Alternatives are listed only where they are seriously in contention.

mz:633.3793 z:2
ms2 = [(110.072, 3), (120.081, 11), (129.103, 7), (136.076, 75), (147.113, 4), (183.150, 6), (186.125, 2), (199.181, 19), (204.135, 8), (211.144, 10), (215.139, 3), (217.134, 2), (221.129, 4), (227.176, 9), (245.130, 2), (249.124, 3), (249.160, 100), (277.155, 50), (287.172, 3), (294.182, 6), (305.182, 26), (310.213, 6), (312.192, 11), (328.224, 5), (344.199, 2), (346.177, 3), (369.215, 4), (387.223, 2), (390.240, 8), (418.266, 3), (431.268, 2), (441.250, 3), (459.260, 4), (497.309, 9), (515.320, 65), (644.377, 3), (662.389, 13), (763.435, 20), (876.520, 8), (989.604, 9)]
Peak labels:
  147.113 y1
  204.135 y2
  305.182 y3
  418.266 y4
  515.320 y5
  662.389 y6
  763.435 y7
  876.520 y8
  989.604 y9
  277.155 b2
  390.240 b3
  129.103 y1-H2O
  186.125 y2-H2O
  287.172 y3-H2O
  497.309 y5-H2O
  644.377 y6-H2O
  249.160 a2
  183.150 int. PL-CO
  199.181 int. IL-CO
  211.144 int. PL
  215.139 int. IT
  217.134 int. FP-CO
  221.129 int. TF-CO
  227.176 int. IL
  245.130 int. FP
  249.124 int. TF
  294.182 int. PLT-H2O
  310.213 int. LIT-H2O
  312.192 int. PLT
  328.224 int. LIT
  346.177 int. TFP
  369.215 int. PLTG
  459.260 int. ITFP
  120.081 immonium F
  136.076 immonium Y
Proposed sequence: YILITFPLTGK
Posterior probability: 0.99
PTMs: none
Precursor mass error: +0.7 ppm
Share of listed intensity explained: 98%
Cleavages seen: 9 of 10
Protein's organism: Neurospora crassa

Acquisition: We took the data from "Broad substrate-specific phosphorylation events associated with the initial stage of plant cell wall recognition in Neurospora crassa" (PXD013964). Organism of origin: Neurospora crassa. Conditions of this sample: strain: FGSC 2489; genotype: wild type; medium: Vogel's salts, pre-grown on 2% sucrose; treatment: D-galacturonic acid + L-rhamnose; dose: 1 mM each; time: 2 minute. The digest was prepared with trypsin. Spectra from Q Exactive.